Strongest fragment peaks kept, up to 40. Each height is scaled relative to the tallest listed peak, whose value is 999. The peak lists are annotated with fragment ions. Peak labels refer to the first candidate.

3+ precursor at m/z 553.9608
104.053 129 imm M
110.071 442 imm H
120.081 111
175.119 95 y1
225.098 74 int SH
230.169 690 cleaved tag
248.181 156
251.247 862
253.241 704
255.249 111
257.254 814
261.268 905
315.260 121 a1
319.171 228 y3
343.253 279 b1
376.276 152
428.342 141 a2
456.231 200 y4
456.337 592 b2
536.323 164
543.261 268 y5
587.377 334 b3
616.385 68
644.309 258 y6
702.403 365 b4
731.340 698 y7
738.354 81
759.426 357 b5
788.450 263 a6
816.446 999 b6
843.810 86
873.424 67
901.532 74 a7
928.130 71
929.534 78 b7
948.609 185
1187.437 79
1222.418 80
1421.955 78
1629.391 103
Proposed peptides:
1) [+229.1629]-LLMDGGLSTSHGSR (99%)
Modifications: a TMT 6/10/11-plex tag on the N-terminus
Chemical formula: C66[13C]4H119N20[15N]O23S
Error: -0.4 ppm
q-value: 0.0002
Neutral mass: 1658.861 Da

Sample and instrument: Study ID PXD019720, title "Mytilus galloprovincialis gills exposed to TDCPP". The specimen is from Mytilus galloprovincialis. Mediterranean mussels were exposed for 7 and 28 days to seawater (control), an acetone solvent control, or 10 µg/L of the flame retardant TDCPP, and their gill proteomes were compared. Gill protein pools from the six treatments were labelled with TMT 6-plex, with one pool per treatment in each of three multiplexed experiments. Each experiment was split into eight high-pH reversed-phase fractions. The sample: run type: fraction series; material: gills; mixed conditions: control, solvent control (acetone) and TDCPP 10 µg/L at 7 and 28 days; extract: high pH reversed-phase peptide fraction; fraction: fraction 6. Proteolytic enzyme: trypsin. The data come from LTQ Orbitrap Elite.